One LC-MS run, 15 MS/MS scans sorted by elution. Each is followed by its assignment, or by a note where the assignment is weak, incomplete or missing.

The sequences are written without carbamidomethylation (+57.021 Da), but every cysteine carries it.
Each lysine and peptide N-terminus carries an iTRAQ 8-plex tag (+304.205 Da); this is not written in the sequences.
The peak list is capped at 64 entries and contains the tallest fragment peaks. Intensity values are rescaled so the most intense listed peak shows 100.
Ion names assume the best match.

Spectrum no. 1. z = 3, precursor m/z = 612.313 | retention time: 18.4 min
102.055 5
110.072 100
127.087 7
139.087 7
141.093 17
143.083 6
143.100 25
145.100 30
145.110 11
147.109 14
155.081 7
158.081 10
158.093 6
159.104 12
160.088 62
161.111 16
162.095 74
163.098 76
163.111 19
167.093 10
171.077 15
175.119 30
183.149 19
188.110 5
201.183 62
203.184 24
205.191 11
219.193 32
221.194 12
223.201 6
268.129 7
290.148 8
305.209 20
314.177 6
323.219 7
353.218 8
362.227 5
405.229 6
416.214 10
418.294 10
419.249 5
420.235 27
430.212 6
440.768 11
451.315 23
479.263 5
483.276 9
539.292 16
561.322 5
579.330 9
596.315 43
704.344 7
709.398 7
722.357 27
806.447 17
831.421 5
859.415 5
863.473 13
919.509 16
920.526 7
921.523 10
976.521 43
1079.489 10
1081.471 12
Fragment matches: imm(H) at 110.072, y(1)-NH3 at 158.093, y(1) at 175.119, internal P[Oxidation]GP at 268.129, y(6)-NH3²⁺ at 290.148, b(1) at 420.235, b(6)²⁺ at 430.212, y(5) at 539.292, y(6) at 596.315, b(5)-H2O at 704.344, y(7) at 709.398, b(5) at 722.357, y(8) at 806.447, a(6) at 831.421, b(6) at 859.415, y(9) at 863.473, y(10) at 976.521
Call: DGTSGHP[Oxidation]GPIGPP[Oxidation]GPR
P(correct): 0.65
Competing matches: none in contention

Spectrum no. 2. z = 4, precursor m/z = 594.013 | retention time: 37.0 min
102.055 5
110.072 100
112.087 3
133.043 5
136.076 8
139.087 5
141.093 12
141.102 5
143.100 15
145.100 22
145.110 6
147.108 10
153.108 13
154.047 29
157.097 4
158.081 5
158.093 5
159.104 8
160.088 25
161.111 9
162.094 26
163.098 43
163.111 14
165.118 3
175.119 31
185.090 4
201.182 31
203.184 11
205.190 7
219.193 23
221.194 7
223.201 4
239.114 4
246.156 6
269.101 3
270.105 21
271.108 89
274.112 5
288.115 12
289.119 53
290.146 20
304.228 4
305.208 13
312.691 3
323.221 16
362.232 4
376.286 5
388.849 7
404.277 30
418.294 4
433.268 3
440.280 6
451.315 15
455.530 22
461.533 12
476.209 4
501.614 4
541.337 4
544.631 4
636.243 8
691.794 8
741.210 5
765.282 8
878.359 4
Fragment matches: imm(E) at 102.055, imm(H) at 110.072, imm(R-NH3) at 112.087, imm(C(cam)) at 133.043, y(1)-NH3 at 158.093, y(1) at 175.119, y(2) at 290.146, b(3)²⁺ at 312.691, a(1) at 376.286, b(1) at 404.277, b(9)³⁺ at 461.533, y(4) at 476.209, b(2) at 541.337, y(5) at 636.243, b(9)²⁺ at 691.794, y(6) at 765.282, y(7) at 878.359
Call: VHT[Dehydrated]ECCHGDLLECADDR
P(correct): 0.45
Competing matches: VHTECCHGD[Dehydrated]LLECADDR (confidence 0.25); VHTE[Dehydrated]CCHGDLLECADDR (confidence 0.20)

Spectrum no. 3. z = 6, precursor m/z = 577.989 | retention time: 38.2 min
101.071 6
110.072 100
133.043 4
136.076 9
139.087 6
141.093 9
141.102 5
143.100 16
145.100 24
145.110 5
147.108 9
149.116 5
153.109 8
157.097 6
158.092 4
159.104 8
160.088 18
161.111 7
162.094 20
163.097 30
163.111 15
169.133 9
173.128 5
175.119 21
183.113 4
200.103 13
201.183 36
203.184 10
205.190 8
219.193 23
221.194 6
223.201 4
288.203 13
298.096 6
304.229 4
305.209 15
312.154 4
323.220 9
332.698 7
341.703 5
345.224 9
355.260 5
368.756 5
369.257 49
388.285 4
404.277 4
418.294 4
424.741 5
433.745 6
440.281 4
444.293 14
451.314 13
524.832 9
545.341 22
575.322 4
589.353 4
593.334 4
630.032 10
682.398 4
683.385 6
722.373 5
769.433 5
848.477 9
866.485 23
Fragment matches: imm(Q) at 101.071, imm(H) at 110.072, imm(C(cam)) at 133.043, imm(Y) at 136.076, y(1)-NH3 at 158.092, y(1) at 175.119, internal AQ at 200.103, internal CH at 298.096, internal PVD at 312.154, y(6)-H2O²⁺ at 332.698, y(6)²⁺ at 341.703, y(3) at 345.224, b(1)²⁺ at 369.257, y(8)-H2O²⁺ at 424.741, y(8)²⁺ at 433.745, y(4) at 444.293, b(4)²⁺ at 524.832, y(5) at 545.341, b(5)²⁺ at 589.353, b(8)³⁺ at 630.032, y(6) at 682.398, b(9)³⁺ at 683.385, y(7) at 769.433, y(8)-H2O at 848.477, y(8) at 866.485
Call: KPVDEYKDCHLAQVPSHTVVAR at M+1
P(correct): 0.95
Competing matches: none in contention

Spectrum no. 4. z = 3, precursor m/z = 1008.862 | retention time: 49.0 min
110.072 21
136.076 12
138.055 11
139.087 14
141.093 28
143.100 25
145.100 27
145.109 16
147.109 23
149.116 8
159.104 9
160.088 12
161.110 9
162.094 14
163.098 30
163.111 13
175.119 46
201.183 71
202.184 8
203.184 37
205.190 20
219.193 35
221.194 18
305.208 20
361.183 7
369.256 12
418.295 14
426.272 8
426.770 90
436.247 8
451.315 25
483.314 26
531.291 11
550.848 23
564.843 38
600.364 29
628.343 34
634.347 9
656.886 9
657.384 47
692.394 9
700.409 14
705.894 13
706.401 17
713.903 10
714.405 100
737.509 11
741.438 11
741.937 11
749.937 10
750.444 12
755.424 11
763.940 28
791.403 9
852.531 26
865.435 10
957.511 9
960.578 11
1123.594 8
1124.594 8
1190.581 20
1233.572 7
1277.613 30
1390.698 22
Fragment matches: imm(H) at 110.072, imm(Y) at 136.076, y(1) at 175.119, cleaved tag at 305.208, b(1)²⁺ at 369.256, b(2)²⁺ at 426.770, b(3)²⁺ at 483.314, b(4)²⁺ at 564.843, b(7)-H2O²⁺ at 713.903, b(7)-NH3²⁺ at 714.405, b(1) at 737.509, b(8)-NH3²⁺ at 763.940, b(2) at 852.531
Call: KDLYTNTVLSGGTTMYPGMAHR at M+3
P(correct): 0.30
Competing matches: none in contention

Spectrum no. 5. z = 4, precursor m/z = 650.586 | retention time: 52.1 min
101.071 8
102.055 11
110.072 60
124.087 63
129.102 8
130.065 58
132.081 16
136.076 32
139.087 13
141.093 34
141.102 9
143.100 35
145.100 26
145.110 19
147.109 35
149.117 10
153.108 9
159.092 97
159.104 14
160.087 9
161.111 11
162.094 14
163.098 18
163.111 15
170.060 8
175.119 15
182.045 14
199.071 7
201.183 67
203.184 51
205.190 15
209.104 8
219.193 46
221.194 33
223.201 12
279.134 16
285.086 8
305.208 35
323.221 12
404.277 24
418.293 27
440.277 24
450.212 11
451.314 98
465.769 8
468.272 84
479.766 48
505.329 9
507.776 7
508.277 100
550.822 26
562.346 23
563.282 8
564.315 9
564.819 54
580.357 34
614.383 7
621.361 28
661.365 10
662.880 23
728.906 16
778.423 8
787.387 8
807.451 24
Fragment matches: imm(E) at 102.055, imm(H) at 110.072, imm(Y) at 136.076, imm(W) at 159.092, a(1) at 440.277, y(1) at 451.314, b(1) at 468.272, b(5)²⁺ at 479.766, b(6)²⁺ at 508.277, y(2)-H2O at 562.346, b(7)²⁺ at 564.819, y(2) at 580.357, b(8)²⁺ at 621.361, internal PIE[Methyl]HGI at 661.365, b(9)-H2O²⁺ at 662.880, b(10)²⁺ at 728.906, y(4)-CH4SO at 778.423
Call: YPIE[Methyl]HGIITNWDDM[Oxidation]EK
P(correct): 0.40
Competing matches: none in contention

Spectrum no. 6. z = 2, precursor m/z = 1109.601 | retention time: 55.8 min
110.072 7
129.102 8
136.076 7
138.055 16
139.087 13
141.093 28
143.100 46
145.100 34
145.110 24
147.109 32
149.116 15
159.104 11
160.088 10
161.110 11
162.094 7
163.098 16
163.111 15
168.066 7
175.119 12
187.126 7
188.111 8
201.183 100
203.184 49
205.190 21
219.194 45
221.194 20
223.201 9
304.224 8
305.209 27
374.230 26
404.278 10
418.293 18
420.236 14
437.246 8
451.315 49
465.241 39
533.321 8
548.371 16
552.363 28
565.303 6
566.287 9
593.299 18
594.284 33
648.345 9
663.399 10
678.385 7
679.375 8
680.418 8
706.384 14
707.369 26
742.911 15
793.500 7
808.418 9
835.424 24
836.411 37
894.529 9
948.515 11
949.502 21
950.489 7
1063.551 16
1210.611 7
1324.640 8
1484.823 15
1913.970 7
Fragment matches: cleaved tag at 305.209, a(1) at 437.246, y(1) at 451.315, b(1) at 465.241, y(2) at 552.363, a(2) at 566.287, b(2) at 594.284, y(3)-NH3 at 663.399, a(3) at 679.375, y(3) at 680.418, b(3) at 707.369, y(4) at 793.500, a(4) at 808.418, b(4) at 836.411, b(5) at 949.502, b(6) at 1063.551, b(7) at 1210.611, b(8) at 1324.640
Call: CQ[Deamidated]LEINFNTLQTK
P(correct): 0.85
Competing matches: CQLEIN[Deamidated]FNTLQTK (confidence 0.10)

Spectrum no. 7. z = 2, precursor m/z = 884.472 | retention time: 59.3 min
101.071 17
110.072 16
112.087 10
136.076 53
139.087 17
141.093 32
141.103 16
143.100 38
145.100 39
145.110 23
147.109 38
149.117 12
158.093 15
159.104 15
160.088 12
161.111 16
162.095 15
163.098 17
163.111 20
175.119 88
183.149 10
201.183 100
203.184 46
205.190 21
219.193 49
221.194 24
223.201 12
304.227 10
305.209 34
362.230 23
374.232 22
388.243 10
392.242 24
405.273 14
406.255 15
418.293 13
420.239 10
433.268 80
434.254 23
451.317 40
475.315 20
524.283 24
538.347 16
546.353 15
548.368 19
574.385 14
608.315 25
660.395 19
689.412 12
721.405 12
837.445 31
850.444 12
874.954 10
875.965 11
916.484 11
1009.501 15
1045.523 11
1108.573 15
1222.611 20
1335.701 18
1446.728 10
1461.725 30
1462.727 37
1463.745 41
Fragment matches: imm(Q) at 101.071, imm(R-NH3) at 112.087, imm(Y) at 136.076, y(1)-NH3 at 158.093, y(1) at 175.119, a(1) at 405.273, b(1) at 433.268, y(4) at 524.283, b(2) at 546.353, b(3) at 660.395, y(7) at 837.445, precursor-NH3²⁺ at 875.965, y(9) at 1009.501, y(10) at 1108.573, y(11) at 1222.611, y(12) at 1335.701
Call: QINVGN[Deamidated]ALEYVSR
P(correct): 0.95
Competing matches: none in contention

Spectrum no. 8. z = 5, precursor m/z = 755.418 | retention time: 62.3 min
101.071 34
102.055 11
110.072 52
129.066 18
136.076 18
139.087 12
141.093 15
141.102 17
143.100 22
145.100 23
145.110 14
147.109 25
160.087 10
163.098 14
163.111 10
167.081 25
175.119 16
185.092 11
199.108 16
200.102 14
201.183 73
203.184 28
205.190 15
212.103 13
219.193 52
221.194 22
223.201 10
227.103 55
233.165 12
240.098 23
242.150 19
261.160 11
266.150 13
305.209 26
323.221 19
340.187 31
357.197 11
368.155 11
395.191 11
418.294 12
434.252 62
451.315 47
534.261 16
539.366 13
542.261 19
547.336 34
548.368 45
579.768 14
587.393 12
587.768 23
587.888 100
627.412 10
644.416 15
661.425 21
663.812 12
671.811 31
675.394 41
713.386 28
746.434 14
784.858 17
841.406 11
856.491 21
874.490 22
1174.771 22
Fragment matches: imm(E) at 102.055, imm(H) at 110.072, internal GGP at 212.103, cleaved tag at 305.209, y(1) at 451.315, y(4)²⁺ at 539.366, y(2) at 548.368, b(7)²⁺ at 579.768, y(5)²⁺ at 587.888, internal PPK at 627.412, y(6)²⁺ at 661.425, b(9)²⁺ at 663.812, b(11)²⁺ at 784.858, b(12)²⁺ at 841.406, y(5) at 1174.771
Call: THTCPPCPAP[Oxidation]ELLGGPSVFLFPPKPK
P(correct): 0.10
Competing matches: THTCPPCP[Oxidation]APELLGGPSVFLFPPKPK (confidence 0.10); THTCP[Oxidation]PCPAPELLGGPSVFLFPPKPK (confidence 0.10); THTCPP[Oxidation]CPAPELLGGPSVFLFPPKPK (confidence 0.10)

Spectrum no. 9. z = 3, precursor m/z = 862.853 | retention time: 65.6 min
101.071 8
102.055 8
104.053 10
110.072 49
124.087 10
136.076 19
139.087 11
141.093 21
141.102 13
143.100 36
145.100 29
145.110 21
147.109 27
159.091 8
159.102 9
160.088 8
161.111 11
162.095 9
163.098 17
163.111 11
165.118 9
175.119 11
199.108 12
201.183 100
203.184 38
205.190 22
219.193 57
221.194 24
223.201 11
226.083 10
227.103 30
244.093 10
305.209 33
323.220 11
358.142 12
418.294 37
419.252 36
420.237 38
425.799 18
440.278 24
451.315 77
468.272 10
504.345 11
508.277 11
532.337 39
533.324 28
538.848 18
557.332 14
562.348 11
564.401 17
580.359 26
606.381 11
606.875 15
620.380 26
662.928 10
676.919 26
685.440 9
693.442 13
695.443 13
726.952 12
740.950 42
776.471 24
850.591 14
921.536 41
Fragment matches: imm(Q) at 101.071, imm(E) at 102.055, imm(M) at 104.053, imm(Y) at 136.076, cleaved tag at 305.209, internal PEM at 358.142, b(1) at 418.294, b(2)²⁺ at 425.799, y(1) at 451.315, b(4)²⁺ at 538.848, y(2) at 564.401, b(5)²⁺ at 620.380, b(6)²⁺ at 676.919, y(3) at 695.443, b(7)²⁺ at 740.950, b(8)²⁺ at 776.471, b(2) at 850.591, y(5) at 921.536
Call: LKPEYLQALPEMLK at M+1
P(correct): 0.99
Competing matches: none in contention

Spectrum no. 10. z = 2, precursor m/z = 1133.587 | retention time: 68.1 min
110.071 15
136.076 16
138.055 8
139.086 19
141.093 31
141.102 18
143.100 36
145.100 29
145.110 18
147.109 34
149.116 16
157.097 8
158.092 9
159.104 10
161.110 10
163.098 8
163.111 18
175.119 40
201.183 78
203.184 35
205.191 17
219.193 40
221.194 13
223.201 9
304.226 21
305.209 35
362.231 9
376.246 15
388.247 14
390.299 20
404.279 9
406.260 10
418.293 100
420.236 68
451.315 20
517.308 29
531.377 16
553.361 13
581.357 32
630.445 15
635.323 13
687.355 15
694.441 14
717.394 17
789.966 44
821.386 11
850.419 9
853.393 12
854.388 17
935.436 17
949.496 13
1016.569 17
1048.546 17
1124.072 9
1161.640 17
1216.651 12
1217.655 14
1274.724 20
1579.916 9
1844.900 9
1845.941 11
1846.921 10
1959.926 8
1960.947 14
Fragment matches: y(1)-NH3 at 158.092, y(1) at 175.119, b(1) at 420.236, y(5) at 517.308, b(3) at 635.323, y(7) at 717.394, b(5) at 821.386, b(6) at 935.436, y(10) at 1016.569, precursor-NH3²⁺ at 1124.072, y(12) at 1216.651, y(12)+i at 1217.655, y(18) at 1844.900
Call: DTNGENIAESLVAEGLATR at M+2
P(correct): 0.99
Competing matches: none in contention

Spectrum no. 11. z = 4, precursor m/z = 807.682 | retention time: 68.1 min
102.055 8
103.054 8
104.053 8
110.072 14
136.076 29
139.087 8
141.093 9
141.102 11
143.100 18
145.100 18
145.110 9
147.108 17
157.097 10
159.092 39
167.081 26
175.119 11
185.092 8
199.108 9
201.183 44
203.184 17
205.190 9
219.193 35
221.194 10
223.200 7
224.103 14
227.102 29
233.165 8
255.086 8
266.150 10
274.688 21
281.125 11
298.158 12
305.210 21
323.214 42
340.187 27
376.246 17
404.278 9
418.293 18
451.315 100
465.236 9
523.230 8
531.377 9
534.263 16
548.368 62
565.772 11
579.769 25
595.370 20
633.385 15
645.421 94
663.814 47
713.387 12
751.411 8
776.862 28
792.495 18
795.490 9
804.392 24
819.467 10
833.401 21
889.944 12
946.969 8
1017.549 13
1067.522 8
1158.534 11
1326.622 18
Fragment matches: imm(E) at 102.055, imm(H) at 110.072, internal PS-CO at 157.097, internal PS-H2O at 167.081, internal PS at 185.092, internal PE-CO at 199.108, internal PE at 227.102, internal PAP at 266.150, y(2)²⁺ at 274.688, cleaved tag at 305.210, y(3)²⁺ at 323.214, internal PEL at 340.187, y(1) at 451.315, internal PPCPA at 523.230, y(2) at 548.368, b(7)²⁺ at 579.769, y(3) at 645.421, b(9)²⁺ at 663.814, b(11)²⁺ at 776.862, y(4) at 792.495, b(4) at 804.392, b(12)²⁺ at 833.401, b(13)²⁺ at 889.944, b(15)²⁺ at 946.969, b(7) at 1158.534, b(9) at 1326.622
Call: THTCPPCPAPELLGGPSVFLFPPK
P(correct): 0.90
Competing matches: none in contention

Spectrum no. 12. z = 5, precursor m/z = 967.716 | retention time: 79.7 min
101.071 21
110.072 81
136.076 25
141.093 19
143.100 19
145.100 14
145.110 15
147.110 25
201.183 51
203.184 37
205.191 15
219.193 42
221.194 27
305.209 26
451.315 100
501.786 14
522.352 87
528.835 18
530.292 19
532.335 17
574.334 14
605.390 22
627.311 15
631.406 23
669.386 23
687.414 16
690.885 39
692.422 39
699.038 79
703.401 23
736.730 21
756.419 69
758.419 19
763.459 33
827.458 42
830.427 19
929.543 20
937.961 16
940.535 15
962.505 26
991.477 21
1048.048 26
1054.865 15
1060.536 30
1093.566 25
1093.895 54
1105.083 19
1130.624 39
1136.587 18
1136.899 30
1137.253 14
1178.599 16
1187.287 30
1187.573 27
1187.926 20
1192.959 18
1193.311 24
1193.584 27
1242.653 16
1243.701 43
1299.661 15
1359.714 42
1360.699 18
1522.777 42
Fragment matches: imm(Q) at 101.071, imm(H) at 110.072, imm(Y) at 136.076, cleaved tag at 305.209, y(1) at 451.315, y(2) at 522.352, b(4)²⁺ at 528.835, y(3)-CH4SO at 605.390, y(3) at 669.386, y(4)-CH4SO at 692.422, b(13)³⁺ at 699.038, b(7)²⁺ at 703.401, b(14)³⁺ at 736.730, y(4) at 756.419, y(5)-CH4SO at 763.459, y(5) at 827.458, y(6) at 940.535, b(13)²⁺ at 1048.048, b(22)³⁺ at 1060.536, b(23)³⁺ at 1093.566, b(23)³⁺+i at 1093.895, b(16)²⁺ at 1242.653, b(17)²⁺ at 1299.661, y(22)-NH3²⁺ at 1360.699
Call: YGVKPHDIFEANDLFENTNHTQVQSTLLALASM[Oxidation]AK at M+3
P(correct): 0.80
Competing matches: YGVKPHDIFEANDLFENTN[Deamidated]HTQVQSTLLALASM[Oxidation]AK at M+2 (confidence 0.05)

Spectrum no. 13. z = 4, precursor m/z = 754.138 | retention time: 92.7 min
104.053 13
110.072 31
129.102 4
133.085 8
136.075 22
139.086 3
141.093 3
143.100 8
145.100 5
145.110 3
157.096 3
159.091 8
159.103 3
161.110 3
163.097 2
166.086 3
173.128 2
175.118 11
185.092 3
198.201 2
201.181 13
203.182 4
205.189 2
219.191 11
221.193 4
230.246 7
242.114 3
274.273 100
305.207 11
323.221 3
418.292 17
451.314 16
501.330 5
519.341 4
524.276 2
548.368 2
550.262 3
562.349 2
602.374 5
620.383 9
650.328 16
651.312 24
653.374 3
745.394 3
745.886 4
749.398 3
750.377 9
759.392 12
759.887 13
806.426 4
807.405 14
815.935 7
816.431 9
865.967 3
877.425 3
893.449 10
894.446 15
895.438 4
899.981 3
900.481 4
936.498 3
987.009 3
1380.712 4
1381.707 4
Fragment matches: imm(M) at 104.053, imm(H) at 110.072, imm(Y) at 136.075, y(1) at 175.118, b(1) at 418.292, b(2)-H2O at 501.330, b(2) at 519.341, b(3)-H2O at 602.374, b(3) at 620.383, y(5) at 650.328, y(6) at 749.398, b(11)²⁺ at 759.887, y(7) at 806.426, b(12)²⁺ at 816.431, b(13)²⁺ at 865.967, y(8) at 893.449, b(14)-H2O²⁺ at 900.481, b(15)-NH3²⁺ at 936.498, b(16)-NH3²⁺ at 987.009, b(10) at 1381.707
Call: LTTPTYGDLN[Deamidated]HLVSATMSGVTTCLR
P(correct): 0.90
Competing matches: none in contention

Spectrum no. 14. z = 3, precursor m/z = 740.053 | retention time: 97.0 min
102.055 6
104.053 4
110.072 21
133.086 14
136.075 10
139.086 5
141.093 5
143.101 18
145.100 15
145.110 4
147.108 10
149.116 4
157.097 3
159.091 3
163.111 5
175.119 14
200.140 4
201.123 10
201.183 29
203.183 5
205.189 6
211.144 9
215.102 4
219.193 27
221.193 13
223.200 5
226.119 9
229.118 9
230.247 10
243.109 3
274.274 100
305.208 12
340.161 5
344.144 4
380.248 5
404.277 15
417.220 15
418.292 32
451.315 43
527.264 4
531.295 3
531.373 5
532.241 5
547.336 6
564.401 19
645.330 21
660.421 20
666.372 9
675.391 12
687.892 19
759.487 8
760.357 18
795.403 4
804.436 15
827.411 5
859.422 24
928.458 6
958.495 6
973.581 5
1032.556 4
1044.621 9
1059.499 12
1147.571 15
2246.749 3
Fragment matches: imm(E) at 102.055, y(1) at 175.119, internal LDD at 344.144, y(3) at 417.220, b(1) at 418.292, y(4) at 532.241, b(2) at 547.336, y(5) at 645.330, b(3) at 675.391, y(6) at 760.357, b(4) at 804.436, y(14)-H2O²⁺ at 827.411, y(7) at 859.422, y(8) at 958.495, b(6) at 1032.556, b(7) at 1147.571
Call: LQ[Deamidated]QELDDLVVDLDNQR
P(correct): 0.98
Competing matches: none in contention

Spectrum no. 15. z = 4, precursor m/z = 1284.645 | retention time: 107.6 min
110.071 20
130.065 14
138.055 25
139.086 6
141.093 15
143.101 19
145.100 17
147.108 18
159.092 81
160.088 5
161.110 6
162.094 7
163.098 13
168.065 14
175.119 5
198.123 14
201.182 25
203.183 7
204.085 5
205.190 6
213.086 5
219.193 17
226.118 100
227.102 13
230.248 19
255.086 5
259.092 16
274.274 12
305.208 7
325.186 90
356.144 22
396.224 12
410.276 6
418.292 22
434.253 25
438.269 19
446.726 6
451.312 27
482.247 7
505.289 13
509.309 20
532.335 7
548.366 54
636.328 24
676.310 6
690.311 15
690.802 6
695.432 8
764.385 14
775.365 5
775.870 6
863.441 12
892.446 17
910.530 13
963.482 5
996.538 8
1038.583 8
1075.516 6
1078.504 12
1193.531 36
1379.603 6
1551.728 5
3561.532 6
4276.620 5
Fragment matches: imm(H) at 110.071, imm(W) at 159.092, cleaved tag at 305.208, internal VPQ at 325.186, internal PEE at 356.144, b(1) at 434.253, internal PQVI at 438.269, y(1) at 451.312, b(2) at 505.289, y(2) at 548.366, b(3) at 636.328, y(3) at 695.432, b(4) at 764.385, b(5) at 892.446, y(5) at 910.530, b(6) at 963.482, b(7) at 1078.504, b(8) at 1193.531, b(9) at 1379.603
Call: EAMQQADDWLGVPQVIAPEEIVDPNVDEHSVMTYLSQFPK at M+1
P(correct): 0.80
Competing matches: EAMQQADDWLGVPQVIAPEEIVDPN[Deamidated]VDEHSVMTYLSQFPK (confidence 0.05)

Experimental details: The sample comes from Homo sapiens. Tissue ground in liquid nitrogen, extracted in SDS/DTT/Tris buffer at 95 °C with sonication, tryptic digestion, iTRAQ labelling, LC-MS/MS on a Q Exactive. Proteins were proteolysed with trypsin. Tandem mass spectra were obtained on Q Exactive.